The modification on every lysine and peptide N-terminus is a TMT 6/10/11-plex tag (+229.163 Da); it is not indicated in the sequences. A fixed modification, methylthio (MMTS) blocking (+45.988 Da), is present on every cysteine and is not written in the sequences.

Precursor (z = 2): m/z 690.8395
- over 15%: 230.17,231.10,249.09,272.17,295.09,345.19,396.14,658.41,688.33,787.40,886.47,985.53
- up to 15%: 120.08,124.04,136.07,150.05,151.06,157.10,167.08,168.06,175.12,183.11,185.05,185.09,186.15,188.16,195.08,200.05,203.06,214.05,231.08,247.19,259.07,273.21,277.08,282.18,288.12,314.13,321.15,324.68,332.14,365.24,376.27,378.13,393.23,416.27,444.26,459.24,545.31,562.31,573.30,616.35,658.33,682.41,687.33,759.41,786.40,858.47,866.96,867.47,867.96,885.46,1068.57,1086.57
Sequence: DVEDVVVTM(ox)E
Confidence: confident, 99%
Also possible: none close
Mods: oxidation on M9
Monoisotopic mass: 1379.6693 Da
Intensity explained: 66%
Backbone bonds with an ion: 8 of 9
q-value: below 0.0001
Order not fixed by the main ion series: M9-E10
Assigned peaks: 230.17 = tag ion; 231.08 = int TM(ox)-H2O; 231.10 = y2-CH4SO; 249.09 = int TM(ox); 277.08 = y2-H2O; 295.09 = y2; 332.14 = y3-CH4SO; 345.19 = b1; 378.13 = y3-H2O; 396.14 = y3; 416.27 = a2; 444.26 = b2; 545.31 = a3; 573.30 = b3; 688.33 = b4; 759.41 = a5; 787.40 = b5; 858.47 = a6; 886.47 = b6; 985.53 = b7; 1068.57 = b8-H2O; 1086.57 = b8

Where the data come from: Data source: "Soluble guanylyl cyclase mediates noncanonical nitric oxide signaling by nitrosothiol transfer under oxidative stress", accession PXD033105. Organisms in this study: Mus musculus and Rattus norvegicus. The protease here was trypsin. Measurements were performed with Q Exactive HF as the instrument.